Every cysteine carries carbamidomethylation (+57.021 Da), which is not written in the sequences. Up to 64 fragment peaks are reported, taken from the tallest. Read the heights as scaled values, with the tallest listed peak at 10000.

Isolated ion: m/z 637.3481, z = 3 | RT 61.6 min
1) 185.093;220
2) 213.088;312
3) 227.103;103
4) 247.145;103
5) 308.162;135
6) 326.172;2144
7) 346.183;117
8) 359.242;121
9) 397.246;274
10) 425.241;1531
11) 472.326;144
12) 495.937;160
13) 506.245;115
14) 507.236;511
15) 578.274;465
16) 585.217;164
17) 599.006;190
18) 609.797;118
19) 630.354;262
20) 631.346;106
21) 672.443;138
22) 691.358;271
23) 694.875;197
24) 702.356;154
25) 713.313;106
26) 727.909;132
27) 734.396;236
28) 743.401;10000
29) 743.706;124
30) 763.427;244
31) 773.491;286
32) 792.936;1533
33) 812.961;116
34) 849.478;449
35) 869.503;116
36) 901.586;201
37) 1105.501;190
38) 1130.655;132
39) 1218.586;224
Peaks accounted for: 359.242 (y_3), 472.326 (y_4), 672.443 (y_6), 773.491 (y_7), 901.586 (y_8), 1130.655 (y_10), 630.354 (y_11^2+), 694.875 (y_12^2+), 743.401 (y_13^2+), 792.936 (y_14^2+), 849.478 (y_15^2+), 599.006 (y_16^3+), 213.088 (b_2), 326.172 (b_3), 425.241 (b_4), 734.396 (y_13-H2O^2+), 308.162 (b_3-H2O), 185.093 (a_2), 397.246 (a_4), 631.346 (precursor-H2O^3+), 227.103 (internal PE), 585.217 (internal PEEND), 713.313 (internal PEENDK)
Best candidate: DPLVPEENDKTTVIALR
Probability: 0.99
Other contenders: none found
Modified residues: none | Matched intensity: 86% | Organism: Escherichia coli | Observed mass: 1909.022 Da | Residues the ladder does not order: N8-D9, T12-V13, A15-R17
Another precursor seems to contribute: VFMQPASEGTGIIAGGAM[Oxidation]R (3+, m/z 636.98): 247.145 (b_2), 506.245 (b_4), 507.236 (y_5), 578.274 (y_6), 691.358 (y_7), 1105.501 (b_11), 1218.586 (b_12)

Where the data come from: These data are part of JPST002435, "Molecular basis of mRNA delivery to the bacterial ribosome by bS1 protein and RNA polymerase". This sample is of Escherichia coli origin. Experimental condition: fraction: peptide SEC fraction 9. The peptides result from digestion with trypsin. Fragmentation was carried out by HCD, with Orbitrap Fusion Lumos as the instrument.